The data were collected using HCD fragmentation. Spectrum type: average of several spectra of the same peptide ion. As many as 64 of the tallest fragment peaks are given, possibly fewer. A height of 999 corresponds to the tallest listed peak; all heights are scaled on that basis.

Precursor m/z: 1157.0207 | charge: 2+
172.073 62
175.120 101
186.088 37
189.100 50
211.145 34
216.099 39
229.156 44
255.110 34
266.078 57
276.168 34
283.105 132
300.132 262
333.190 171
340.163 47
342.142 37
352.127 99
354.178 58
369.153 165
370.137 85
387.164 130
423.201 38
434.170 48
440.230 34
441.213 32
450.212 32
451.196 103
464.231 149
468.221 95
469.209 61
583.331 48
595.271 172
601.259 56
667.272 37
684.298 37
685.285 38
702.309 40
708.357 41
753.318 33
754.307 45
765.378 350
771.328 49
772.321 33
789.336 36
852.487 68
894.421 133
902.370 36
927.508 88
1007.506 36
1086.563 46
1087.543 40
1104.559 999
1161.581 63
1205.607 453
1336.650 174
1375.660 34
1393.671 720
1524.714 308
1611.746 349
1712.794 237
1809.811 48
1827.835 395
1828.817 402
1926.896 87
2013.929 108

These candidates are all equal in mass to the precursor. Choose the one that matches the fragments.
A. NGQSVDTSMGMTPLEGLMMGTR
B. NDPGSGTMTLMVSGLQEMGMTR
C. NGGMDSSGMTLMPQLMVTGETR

Which one? A, NGQSVDTSMGMTPLEGLMMGTR.

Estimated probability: 99%
Interpreted peaks:
  172.073 b2
  175.120 y1
  186.088 internal GQ
  211.145 internal PL
  216.099 internal QS
  276.168 y2
  283.105 b3-NH3
  300.132 b3
  333.190 y3
  369.153 b4-H2O
  370.137 b4-NH3
  387.164 b4
  464.231 y4
  468.221 b5-H2O
  469.209 b5-NH3
  595.271 y5
  601.259 b6
  684.298 b7-H2O
  685.285 b7-NH3
  702.309 b7
  708.357 y6
  765.378 y7
  771.328 b8-H2O
  772.321 b8-NH3
  789.336 b8
  894.421 y8
  902.370 b9-H2O
  1007.506 y9
  1087.543 y10-NH3
  1104.559 y10
  1205.607 y11
  1336.650 y12
  1375.660 y13-H2O
  1393.671 y13
  1524.714 y14
  1611.746 y15
  1712.794 y16
  1809.811 y17-H2O
  1827.835 y17
  1828.817 y17 iso1
  1926.896 y18
  2013.929 y19